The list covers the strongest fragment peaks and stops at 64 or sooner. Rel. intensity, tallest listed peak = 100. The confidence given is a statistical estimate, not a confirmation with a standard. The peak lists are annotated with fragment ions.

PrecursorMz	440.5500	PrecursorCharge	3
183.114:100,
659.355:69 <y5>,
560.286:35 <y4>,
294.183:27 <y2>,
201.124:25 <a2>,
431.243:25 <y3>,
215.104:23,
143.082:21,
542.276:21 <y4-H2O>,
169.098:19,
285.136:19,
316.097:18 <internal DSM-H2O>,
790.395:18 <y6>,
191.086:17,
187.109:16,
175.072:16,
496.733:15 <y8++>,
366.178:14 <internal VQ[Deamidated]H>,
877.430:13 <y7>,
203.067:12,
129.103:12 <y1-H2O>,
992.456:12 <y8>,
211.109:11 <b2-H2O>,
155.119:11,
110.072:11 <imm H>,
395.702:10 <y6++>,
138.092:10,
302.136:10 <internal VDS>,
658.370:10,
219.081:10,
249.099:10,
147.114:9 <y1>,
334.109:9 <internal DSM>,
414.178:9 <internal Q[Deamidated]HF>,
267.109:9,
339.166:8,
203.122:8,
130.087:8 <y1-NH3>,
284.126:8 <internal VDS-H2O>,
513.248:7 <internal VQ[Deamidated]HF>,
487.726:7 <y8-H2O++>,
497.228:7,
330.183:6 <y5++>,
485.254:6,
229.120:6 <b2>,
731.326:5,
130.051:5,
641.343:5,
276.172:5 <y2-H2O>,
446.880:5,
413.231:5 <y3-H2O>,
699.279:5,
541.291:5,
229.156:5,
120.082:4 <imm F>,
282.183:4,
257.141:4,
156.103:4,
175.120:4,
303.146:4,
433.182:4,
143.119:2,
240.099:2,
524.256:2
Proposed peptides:
#1 EVVDSMVQ[Deamidated]HFK 99%
Mods: deamidation on Q8
Molecular formula: C58H90N14O19S
Calculated monoisotopic mass: 1318.6227 Da
Matched intensity: 52%
Backbone bonds with an ion: 9 of 10
Taxon: Homo sapiens
Neutral mass: 1318.628 Da

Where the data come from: Organism(s): Homo sapiens. The digestion used trypsin. MS2 fragmentation method: HCD.